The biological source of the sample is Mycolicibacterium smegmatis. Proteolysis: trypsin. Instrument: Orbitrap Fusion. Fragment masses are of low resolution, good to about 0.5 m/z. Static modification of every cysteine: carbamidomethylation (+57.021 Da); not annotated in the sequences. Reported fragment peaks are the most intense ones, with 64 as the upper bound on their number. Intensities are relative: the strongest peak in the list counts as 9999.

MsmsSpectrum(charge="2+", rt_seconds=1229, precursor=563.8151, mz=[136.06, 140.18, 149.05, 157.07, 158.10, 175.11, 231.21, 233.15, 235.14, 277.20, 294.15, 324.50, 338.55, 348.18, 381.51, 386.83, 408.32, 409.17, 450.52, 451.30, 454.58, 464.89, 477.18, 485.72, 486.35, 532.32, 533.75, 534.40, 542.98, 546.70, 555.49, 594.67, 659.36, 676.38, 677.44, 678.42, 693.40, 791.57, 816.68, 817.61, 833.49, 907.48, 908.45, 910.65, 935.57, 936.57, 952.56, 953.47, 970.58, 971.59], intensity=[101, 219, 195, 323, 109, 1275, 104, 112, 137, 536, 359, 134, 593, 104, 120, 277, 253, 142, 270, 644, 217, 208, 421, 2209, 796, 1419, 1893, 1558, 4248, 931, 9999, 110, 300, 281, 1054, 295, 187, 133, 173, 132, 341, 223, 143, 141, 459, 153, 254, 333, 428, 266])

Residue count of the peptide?
The peptide has 8 residues.

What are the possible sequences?
HRRPELYR, 0.98

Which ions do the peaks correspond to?
175.11 [y1] | 677.44 [y5] | 486.35 [y7-H2O++] | 451.30 [y3] | 277.20 [b2-NH3] | 935.57 [b7-NH3] | 294.15 [b2] | 833.49 [y6] | 157.07 [y1-H2O] | 678.42 [y5 isotope] | 676.38 [b5] | 952.56 [b7] | 408.32 [y6-H2O++] | 936.57 [b7-NH3 isotope] | 136.06 [imm Y]

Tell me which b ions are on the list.
b2, b5 and b7.

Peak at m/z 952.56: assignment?
The annotation at m/z 952.56 is b7, which stands for the first 7 residues (HRRPELY), charge 1+.

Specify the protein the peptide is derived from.
NAD(+) synthase (MSMEI_6550, I7GG30), residues 255 to 262; the same sequence is also encoded elsewhere (other genes: 1).

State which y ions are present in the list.
y1, y3, y5 and y6.